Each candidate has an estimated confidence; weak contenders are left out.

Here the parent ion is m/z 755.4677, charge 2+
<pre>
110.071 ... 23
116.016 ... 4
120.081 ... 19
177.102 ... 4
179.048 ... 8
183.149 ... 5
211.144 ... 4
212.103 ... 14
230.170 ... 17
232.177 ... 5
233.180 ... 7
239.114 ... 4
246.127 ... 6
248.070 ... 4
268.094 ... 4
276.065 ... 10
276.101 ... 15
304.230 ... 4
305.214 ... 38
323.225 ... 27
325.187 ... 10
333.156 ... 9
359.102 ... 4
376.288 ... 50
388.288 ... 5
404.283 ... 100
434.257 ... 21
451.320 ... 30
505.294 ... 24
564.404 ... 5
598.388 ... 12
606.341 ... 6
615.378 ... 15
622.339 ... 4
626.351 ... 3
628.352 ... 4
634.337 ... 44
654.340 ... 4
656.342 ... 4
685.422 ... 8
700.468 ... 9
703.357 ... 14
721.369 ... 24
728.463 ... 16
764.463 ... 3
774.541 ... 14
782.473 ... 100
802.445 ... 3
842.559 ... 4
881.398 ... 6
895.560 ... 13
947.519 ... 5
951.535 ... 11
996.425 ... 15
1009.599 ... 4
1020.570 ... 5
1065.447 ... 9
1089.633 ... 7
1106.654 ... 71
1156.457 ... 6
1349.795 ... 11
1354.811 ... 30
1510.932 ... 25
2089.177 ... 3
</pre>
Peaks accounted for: 120.08 = imm(F) | 183.15 = int LP-CO | 211.14 = int LP | 212.10 = int PN | 305.21 = tag ion | 325.19 = int PNL | 376.29 = a(1) | 404.28 = b(1) | 451.32 = y(1) | 598.39 = y(2) | 615.38 = b(3) | 656.34 = int PNLPSF | 685.42 = y(3) | 700.47 = a(4) | 728.46 = b(4) | 764.46 = y(4)-H2O | 782.47 = y(4) | 895.56 = y(5) | 1009.60 = y(6) | 1089.63 = y(7)-NH3 | 1106.65 = y(7)
Sequence: [TMTpro]-VPNLPSFK[TMTpro]
Conf.: 99%
Other possibilities: none
Formula: C59[13C]14H118N12[15N]4O17
Calculated mass: 1508.9212 Da
Cleavages seen: 7 of 7
Protein match: Adaptor related protein complex 3 subunit sigma 1 (Ap3s1, A0ABK0LFZ5)
Protein positions: 233-240
Organism: Rattus norvegicus

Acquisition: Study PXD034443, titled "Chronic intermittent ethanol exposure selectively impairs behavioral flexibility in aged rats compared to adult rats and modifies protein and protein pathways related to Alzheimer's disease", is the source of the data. organism=Rattus norvegicus. Experimental condition: material: hippocampus; time: young adult (8 weeks old at start); tmt mix: ethanol gavage and water gavage rats; fraction: 19. Cleavage enzyme: trypsin. Instrument used: Q Exactive HF.